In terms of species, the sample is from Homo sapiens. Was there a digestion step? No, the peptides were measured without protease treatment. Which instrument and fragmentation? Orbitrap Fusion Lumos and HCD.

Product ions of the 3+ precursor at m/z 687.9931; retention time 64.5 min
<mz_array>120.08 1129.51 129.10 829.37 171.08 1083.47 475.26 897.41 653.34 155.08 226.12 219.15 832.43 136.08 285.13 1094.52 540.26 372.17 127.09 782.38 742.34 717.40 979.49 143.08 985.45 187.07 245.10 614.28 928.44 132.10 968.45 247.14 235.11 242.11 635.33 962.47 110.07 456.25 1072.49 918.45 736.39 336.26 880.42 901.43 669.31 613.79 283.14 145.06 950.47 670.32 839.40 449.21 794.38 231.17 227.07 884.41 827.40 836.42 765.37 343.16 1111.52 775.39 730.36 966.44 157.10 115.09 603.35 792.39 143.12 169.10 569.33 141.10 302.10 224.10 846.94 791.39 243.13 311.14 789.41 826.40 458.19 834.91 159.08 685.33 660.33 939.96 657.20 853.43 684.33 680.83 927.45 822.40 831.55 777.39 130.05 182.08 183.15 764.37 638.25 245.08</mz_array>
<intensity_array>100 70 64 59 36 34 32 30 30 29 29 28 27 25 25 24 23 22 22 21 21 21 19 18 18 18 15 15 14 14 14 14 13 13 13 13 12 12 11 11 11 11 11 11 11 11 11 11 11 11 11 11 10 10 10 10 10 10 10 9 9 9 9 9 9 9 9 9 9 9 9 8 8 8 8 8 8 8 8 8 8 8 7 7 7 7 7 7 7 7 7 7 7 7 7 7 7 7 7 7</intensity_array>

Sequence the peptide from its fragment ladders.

The precursor sits at m/z 687.9931 with charge 3+, so the neutral mass is 2060.957 Da.

From the C-terminus, the y series, with water plus one proton (19.018) as its origin:
y1 132.10: +113.08 = L/I
y2 231.17: +99.07 = V
y4 475.26: +244.09 = a gap, perhaps M(+15.99) + P
y5 603.35: +128.09 = K
y6 717.40: +114.05 = N
y7 832.43: +115.03 = D
y8 979.49: +147.06 = F
y9 1094.52: +115.03 = D
Delta (MH+ - last y): 967.44 = a gap that this step does not resolve

The b-ion series, read from the N-terminus, with a start of 1.007 (one proton):
b2 285.13: +284.12 = a gap, perhaps F + H
b3 372.17: +87.04 = S
b5 540.26: +168.09 = a gap, perhaps A + P
b6 653.34: +113.08 = L/I
b7 782.38: +129.04 = E
b8 897.41: +115.03 = D
b9 968.45: +71.04 = A
b10 1083.47: +115.02 = D

These singly charged ions give only part of the sequence: {284.12}S{168.09}LEDADFDNK{244.09}VL. Leu and Ile weigh the same, so both are written L.

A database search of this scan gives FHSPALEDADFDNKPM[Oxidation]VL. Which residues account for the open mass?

284.12: FH, 284.127 by calculation
168.09: PA, 168.090 by calculation
244.09: PM[Oxidation], 244.088 by calculation
The peptide's calculated mass is 2060.951 Da.

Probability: 0.99
Peak assignments: 120.08: imm. F, 1083.47: b10, 475.26: y4, 897.41: b8, 653.34: b6, 832.43: y7, 285.13: b2, 1094.52: y9, 540.26: b5, 372.17: b3, 782.38: b7, 717.40: y6, 979.49: y8, 132.10: y1, 968.45: b9, 635.33: b6-H2O, 962.47: y8-NH3, 110.07: imm. H, 880.42: y16-H2O²⁺, 449.21: b8²⁺, 231.17: y2, 603.35: y5, 302.10: int. DAD, 764.37: b7-H2O